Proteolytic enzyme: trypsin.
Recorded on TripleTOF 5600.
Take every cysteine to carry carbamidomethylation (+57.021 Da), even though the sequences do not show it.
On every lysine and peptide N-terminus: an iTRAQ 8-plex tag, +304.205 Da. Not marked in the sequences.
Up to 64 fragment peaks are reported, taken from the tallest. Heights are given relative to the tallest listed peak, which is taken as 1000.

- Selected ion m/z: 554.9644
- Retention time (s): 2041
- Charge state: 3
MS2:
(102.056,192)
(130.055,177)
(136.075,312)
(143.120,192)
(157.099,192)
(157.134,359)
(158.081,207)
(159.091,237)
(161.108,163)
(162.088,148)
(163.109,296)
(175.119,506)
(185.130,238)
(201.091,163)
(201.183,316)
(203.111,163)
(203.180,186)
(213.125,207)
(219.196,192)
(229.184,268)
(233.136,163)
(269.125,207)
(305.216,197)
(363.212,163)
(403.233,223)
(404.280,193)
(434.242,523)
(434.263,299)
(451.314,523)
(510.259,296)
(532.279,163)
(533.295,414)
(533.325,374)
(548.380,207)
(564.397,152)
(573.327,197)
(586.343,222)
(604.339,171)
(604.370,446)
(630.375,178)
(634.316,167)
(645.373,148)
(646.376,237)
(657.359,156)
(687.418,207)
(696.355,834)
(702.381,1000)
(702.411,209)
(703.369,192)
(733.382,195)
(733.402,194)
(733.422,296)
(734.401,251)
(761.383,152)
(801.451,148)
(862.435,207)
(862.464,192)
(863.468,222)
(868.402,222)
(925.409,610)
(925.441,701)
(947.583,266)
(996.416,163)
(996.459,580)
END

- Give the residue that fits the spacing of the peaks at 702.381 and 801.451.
  Observed 99.070, residue mass 99.068, matched to valine (V).

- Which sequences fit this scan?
  EVAEEVGLEVER
Posterior probability: 0.99

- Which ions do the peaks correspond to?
  175.119 y1; 403.233 y3; 532.279 y4; 702.381 y6; 801.451 y7; 434.263 b1; 533.325 b2; 604.370 b3; 733.402 b4; 862.435 b5; 586.343 b3-H2O; 102.056 Imm-E; 305.216 tag ion

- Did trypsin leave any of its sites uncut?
  No, none.

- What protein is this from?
  NAD(+) diphosphatase (NUDT13, A0ABI7ZQ66), residues 245 to 256.

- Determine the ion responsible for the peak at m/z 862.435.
  For m/z 862.435, the assignment is b5: the first 5 residues (EVAEE), charge 1+.

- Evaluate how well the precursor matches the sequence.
  Theoretical m/z = 554.9666, thus error = -3.9 ppm.